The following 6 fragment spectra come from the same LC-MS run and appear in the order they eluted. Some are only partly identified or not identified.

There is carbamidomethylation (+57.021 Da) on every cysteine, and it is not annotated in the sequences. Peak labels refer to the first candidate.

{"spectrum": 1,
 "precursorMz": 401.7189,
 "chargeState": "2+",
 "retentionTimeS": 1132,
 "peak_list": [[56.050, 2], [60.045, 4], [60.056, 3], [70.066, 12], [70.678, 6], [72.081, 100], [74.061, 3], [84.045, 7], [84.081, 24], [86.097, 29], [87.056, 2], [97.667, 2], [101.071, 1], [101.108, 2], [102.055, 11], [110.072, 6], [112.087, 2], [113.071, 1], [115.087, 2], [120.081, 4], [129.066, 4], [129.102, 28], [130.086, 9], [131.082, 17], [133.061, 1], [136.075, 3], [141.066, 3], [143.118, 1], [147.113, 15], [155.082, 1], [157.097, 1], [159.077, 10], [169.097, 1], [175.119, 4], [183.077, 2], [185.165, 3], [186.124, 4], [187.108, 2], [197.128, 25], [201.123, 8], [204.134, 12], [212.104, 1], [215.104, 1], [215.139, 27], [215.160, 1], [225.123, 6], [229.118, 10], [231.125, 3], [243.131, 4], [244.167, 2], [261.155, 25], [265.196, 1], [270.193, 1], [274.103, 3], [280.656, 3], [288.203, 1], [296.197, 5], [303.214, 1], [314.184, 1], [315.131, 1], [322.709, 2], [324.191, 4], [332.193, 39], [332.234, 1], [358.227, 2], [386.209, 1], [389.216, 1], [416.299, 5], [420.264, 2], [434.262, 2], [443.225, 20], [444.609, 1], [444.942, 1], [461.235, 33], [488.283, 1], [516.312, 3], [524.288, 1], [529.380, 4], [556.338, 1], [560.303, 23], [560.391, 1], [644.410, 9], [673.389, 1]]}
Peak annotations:
y1 +K	147.113
y2 +G	204.134
y3 +G	261.155
y4 +A	332.193
y5 +E	461.235
y6 +V	560.303
y6^2	280.656
y7 +L	673.389
b2 +EL	243.131
y1-H2O	129.102
y1-NH3	130.086
y2-H2O	186.124
y2-NH3	187.108
y4-H2O	314.184
y5-H2O	443.225
b2-H2O	225.123
b3-H2O	324.191
a1	102.055
a2	215.139
AG-CO internal	101.071
AG internal	129.066
VE-CO internal	201.123
VE internal	229.118
EAGG internal	315.131
V immonium	72.081
E-H2O immonium	84.045
K-NH3 immonium	84.081
L/I immonium	86.097
K immonium	101.108
Best candidate: ELVEAGGK
Assignment confidence: very strong
Theoretical neutral mass: 801.4232 Da

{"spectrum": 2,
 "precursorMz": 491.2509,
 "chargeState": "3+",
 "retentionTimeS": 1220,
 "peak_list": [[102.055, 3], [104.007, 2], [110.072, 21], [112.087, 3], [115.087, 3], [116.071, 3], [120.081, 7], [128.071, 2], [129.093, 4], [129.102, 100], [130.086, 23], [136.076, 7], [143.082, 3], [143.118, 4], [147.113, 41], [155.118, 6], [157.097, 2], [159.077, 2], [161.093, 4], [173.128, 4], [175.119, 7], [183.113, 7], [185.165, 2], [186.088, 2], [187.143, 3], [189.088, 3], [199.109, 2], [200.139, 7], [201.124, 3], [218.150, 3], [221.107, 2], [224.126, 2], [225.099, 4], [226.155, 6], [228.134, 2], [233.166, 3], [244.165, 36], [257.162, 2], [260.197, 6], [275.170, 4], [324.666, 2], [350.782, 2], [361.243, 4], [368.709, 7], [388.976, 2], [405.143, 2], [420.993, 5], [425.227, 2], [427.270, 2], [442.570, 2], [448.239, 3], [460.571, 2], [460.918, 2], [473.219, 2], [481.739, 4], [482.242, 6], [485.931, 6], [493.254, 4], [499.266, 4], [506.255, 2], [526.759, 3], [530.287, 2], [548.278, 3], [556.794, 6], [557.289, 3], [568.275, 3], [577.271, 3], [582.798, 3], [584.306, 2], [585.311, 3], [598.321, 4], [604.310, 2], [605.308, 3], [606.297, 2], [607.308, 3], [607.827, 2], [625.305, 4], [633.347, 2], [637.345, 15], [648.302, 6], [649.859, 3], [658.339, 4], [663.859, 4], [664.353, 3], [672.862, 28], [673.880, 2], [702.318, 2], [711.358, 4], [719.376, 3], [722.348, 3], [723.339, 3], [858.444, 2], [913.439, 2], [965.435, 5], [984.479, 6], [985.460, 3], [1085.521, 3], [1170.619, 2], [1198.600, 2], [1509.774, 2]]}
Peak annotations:
y1 +K	147.113
y2 +P	244.165
y5 +AM(+15.99)D	577.271
y6 +A	648.302
b2 +AK	200.139
b3 +G	257.162
b5 +VA	427.270
b7 +M(+15.99)H	711.358
b9^2 +IA	448.239
b11^2 +AM(+15.99)	557.289
y1-H2O	129.102
y1-NH3	130.086
y2-H2O	226.155
y6-CH4SO	584.306
b2-NH3	183.113
b3-H2O^2	120.081
b11-H2O^2	548.278
GVA internal	228.134
AAM(+15.99)D internal	405.143
H immonium	110.072
Best candidate: AKGVAM(+15.99)HIAAM(+15.99)DPK
Assignment confidence: strong
Theoretical neutral mass: 1470.7323 Da

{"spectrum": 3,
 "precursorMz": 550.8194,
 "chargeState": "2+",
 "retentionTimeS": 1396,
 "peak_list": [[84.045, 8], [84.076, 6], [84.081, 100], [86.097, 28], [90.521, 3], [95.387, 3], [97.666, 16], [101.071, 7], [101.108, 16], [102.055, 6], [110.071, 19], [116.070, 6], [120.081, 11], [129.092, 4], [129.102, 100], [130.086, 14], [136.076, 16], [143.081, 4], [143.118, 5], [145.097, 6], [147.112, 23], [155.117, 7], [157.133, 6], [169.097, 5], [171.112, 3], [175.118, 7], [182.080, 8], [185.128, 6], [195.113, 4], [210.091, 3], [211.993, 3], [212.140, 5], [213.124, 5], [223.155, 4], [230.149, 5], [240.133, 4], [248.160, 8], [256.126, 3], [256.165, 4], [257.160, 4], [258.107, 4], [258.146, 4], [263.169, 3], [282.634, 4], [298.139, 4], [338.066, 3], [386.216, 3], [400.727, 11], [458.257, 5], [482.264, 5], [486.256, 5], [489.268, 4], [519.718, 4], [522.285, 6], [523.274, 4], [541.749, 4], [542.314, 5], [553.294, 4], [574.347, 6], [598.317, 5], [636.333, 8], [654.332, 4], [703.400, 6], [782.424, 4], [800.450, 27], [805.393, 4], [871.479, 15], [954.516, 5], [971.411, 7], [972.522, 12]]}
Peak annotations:
y1 +K	147.112
y2 +T	248.160
y6	574.347
y7 +E	703.400
y8 +P	800.450
y8^2	400.727
y9 +A	871.479
y10 +T	972.522
b2 +KT	230.149
b6	598.317
b10	954.516
y1-H2O	129.102
y1-NH3	130.086
b2-H2O	212.140
b2-NH3	213.124
a1	101.108
p-NH3^2	542.314
ALA internal	256.165
APE internal	298.139
PEALAA internal	553.294
E-H2O immonium	84.045
K-NH3 immonium	84.081
L/I immonium	86.097
E immonium	102.055
Best candidate: KTAPEALAATK
Assignment confidence: very strong
Theoretical neutral mass: 1099.6237 Da

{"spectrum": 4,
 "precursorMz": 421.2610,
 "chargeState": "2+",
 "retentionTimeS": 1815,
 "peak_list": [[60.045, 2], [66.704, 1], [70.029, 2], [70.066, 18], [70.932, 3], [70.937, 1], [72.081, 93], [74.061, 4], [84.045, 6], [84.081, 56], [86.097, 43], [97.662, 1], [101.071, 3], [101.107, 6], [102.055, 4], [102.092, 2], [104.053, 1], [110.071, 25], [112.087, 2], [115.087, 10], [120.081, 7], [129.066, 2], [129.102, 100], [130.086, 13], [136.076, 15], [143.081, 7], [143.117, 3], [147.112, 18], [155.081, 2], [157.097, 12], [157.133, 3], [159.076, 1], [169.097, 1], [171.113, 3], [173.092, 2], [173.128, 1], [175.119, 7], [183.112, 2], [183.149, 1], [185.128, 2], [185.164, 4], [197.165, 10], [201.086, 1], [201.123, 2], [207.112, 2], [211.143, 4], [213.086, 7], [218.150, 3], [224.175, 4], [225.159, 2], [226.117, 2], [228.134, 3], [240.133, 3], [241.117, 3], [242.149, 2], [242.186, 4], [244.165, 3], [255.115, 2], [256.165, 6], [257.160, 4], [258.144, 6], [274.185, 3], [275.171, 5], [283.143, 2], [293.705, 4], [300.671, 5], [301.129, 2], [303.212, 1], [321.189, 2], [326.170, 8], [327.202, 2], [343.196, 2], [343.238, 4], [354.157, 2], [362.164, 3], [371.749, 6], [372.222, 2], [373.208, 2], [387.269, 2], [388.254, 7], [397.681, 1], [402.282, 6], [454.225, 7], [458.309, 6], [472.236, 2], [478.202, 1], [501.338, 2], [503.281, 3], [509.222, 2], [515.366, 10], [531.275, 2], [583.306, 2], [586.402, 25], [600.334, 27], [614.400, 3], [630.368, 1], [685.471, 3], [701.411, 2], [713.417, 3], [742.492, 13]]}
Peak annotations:
y1 +K	147.112
y2 +Q	275.171
y3 +L	388.254
y4 +D	503.281
y5 +P	600.334
y5^2	300.671
y6 +L	713.417
b2 +KL	242.186
y1-H2O	129.102
y1-NH3	130.086
y2-H2O	257.160
y2-NH3	258.144
y5-NH3	583.306
b2-H2O	224.175
b2-NH3	225.159
a1	101.107
LPD internal	326.170
PDLQ internal	454.225
P immonium	70.066
Q-NH3 immonium	84.045
K-NH3 immonium	84.081
L/I immonium	86.097
Q immonium	101.071
Best candidate: KLPDLQK
Assignment confidence: strong
Theoretical neutral mass: 840.5069 Da

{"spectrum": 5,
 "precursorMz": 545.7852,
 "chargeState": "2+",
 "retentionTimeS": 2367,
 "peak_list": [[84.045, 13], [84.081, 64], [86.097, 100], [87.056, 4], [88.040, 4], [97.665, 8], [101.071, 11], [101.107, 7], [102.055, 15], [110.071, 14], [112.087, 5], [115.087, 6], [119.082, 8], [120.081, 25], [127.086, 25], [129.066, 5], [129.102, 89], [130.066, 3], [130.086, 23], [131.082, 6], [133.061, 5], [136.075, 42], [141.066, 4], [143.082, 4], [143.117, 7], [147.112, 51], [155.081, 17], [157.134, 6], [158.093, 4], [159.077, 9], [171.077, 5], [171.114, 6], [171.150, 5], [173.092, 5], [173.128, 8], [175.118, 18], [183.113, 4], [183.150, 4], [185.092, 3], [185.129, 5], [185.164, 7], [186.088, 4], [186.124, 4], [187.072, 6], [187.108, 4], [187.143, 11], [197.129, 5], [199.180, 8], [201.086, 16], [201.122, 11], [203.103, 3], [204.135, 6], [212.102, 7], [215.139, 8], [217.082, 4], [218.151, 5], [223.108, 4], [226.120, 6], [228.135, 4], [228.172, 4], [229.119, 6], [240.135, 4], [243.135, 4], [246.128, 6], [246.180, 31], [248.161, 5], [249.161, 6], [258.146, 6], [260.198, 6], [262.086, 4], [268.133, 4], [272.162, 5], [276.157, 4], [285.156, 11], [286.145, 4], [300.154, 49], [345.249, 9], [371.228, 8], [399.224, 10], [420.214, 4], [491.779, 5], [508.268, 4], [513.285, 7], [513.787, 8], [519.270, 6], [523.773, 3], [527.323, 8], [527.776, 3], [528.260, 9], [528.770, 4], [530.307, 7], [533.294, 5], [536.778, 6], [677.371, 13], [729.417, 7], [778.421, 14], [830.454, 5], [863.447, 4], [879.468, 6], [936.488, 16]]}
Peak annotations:
y1 +R	175.118
y4 +QVQ	530.307
y5 +F	677.371
y6 +T	778.421
y7 +T	879.468
y8 +G	936.488
b2 +GP	155.081
b3 +G	212.102
y1-NH3	158.093
y9-H2O^2	508.268
a2	127.086
p-H2O^2	536.778
Q-NH3 immonium	84.045
Q immonium	101.071
R-NH3 immonium	112.087
F immonium	120.081
Best candidate: GPGTTFQVQR
Assignment confidence: strong
Theoretical neutral mass: 1089.5567 Da

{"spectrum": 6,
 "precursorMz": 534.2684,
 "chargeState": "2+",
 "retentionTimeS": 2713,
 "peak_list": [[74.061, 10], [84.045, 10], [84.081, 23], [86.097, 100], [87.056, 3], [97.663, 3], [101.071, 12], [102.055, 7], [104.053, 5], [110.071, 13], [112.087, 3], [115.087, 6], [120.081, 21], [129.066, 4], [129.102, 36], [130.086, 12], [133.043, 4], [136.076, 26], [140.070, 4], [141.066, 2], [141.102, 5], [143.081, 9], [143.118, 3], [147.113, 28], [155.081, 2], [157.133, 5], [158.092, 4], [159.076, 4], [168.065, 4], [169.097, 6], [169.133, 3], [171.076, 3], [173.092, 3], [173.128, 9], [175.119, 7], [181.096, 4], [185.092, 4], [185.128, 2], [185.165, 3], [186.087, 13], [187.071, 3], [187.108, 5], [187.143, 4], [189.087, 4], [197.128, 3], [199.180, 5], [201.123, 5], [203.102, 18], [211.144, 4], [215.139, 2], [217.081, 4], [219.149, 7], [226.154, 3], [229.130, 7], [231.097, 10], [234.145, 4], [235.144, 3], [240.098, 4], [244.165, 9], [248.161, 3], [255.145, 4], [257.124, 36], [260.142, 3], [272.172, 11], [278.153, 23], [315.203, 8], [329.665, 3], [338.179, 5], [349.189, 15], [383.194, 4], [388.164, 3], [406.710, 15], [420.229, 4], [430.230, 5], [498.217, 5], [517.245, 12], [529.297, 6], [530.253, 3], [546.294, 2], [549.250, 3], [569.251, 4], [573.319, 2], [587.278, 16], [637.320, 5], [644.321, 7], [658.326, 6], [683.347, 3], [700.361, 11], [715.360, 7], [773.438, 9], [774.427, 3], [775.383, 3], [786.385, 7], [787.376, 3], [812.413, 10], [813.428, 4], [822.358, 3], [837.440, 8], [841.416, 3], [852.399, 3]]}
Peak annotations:
y1 +K	147.113
y2 +T	248.161
y5 +EM(+15.99)L	637.320
y7 +SI	837.440
b2 +TE	231.097
y1-H2O	129.102
y1-NH3	130.086
y7-CH4SO	773.438
a1	74.061
a2	203.102
E-H2O immonium	84.045
K-NH3 immonium	84.081
L/I immonium	86.097
E immonium	102.055
M immonium	104.053
Best candidate: TESIEM(+15.99)LTK
Assignment confidence: very weak

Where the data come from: Digestion of the proteins employed trypsin. Fragmentation was carried out by HCD, with Q Exactive Plus as the instrument.